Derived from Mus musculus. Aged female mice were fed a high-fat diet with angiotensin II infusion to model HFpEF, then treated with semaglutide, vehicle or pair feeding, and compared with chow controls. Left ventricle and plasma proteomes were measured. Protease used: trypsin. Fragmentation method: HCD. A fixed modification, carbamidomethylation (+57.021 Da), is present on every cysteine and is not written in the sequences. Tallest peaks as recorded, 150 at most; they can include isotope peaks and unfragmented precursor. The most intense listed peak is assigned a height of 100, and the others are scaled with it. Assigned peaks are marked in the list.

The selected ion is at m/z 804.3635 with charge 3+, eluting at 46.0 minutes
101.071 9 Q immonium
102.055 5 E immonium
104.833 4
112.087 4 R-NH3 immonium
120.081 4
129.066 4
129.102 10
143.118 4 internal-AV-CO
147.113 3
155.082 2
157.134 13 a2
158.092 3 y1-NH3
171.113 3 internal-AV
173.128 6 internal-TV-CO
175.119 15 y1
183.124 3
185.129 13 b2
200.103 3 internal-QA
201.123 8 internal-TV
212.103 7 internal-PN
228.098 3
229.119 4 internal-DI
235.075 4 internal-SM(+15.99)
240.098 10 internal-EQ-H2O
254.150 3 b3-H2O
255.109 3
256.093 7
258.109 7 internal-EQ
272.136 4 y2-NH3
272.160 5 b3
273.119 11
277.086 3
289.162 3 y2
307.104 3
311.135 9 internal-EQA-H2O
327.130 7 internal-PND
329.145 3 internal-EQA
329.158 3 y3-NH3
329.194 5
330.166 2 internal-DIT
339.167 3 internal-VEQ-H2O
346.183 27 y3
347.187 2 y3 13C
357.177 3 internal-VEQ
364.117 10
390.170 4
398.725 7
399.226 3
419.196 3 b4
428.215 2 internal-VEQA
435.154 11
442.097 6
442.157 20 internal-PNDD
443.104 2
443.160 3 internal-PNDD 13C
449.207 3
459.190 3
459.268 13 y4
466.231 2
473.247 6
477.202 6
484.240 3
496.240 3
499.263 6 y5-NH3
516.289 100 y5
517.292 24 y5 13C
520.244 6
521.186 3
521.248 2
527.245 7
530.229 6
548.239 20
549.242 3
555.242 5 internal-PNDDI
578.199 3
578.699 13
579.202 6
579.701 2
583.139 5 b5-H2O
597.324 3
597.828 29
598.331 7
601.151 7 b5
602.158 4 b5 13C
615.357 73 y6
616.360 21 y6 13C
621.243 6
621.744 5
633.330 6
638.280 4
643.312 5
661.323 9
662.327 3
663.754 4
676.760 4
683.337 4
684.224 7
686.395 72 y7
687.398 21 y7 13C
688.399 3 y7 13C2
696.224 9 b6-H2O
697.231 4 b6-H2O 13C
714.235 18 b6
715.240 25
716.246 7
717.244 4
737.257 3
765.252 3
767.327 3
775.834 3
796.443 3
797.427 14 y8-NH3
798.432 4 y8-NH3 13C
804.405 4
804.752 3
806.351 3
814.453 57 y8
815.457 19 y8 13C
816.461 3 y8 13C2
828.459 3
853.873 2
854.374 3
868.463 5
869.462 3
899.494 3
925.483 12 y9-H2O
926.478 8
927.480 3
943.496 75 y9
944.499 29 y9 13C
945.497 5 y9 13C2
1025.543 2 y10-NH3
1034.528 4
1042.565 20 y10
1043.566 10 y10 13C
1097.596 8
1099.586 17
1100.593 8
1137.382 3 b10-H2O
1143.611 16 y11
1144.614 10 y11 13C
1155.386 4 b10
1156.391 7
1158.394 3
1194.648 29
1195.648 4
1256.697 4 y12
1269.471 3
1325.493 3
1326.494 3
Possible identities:
- IASM(+15.99)EIPNDDITVEQAVGLGNR with an iron(III) ion in place of three protons (+52.911 Da); the site is not settled: 90%
Protein: Leukemia inhibitory factor receptor (Lifr, P42703); Protein positions: 616-637; Protein's organism: Mus musculus; Precursor neutral mass: 2410.069 Da